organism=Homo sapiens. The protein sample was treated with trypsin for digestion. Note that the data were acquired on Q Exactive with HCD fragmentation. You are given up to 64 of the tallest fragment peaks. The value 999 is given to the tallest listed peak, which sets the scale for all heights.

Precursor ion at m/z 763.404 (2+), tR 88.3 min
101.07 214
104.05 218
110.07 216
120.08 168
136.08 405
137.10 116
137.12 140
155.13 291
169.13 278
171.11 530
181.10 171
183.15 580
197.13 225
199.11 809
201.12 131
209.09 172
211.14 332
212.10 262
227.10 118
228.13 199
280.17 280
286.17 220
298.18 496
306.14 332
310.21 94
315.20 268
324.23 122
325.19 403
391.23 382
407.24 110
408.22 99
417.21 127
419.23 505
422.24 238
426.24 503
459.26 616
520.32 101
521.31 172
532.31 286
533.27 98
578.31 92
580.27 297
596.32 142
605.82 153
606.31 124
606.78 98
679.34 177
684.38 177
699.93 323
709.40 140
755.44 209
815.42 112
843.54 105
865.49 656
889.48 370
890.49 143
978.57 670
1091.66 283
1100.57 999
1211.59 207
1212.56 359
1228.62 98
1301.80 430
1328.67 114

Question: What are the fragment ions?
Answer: 155.13 y1, 286.17 y2, 417.21 y3, 580.27 y4, 679.34 y5, 889.48 y7, 1100.57 y9, 1228.62 y10, 199.11 b2, 298.18 b3, 426.24 b4, 137.12 y1-H2O, 606.31 y10-NH3²⁺, 181.10 b2-H2O, 280.17 b3-H2O, 408.22 b4-H2O, 171.11 a2, 310.21 internal PIV, 325.19 internal PVQ, 422.24 internal PVQP, 521.31 internal PNPIV, 684.38 internal PNPIVY, 101.07 Imm-Q, 104.05 Imm-M, 136.08 Imm-Y

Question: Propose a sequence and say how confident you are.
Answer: TPVQPNPIVYMMK[+8.0142] - secure, 99%

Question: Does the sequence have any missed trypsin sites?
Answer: Zero.

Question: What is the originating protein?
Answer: NADH dehydrogenase [ubiquinone] 1 beta subcomplex subunit 10 (NDUFB10, O96000), residues 17 to 29.

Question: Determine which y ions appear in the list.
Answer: y1, y2, y3, y4, y5, y7, y9 and y10.

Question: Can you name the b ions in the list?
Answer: b2, b3 and b4.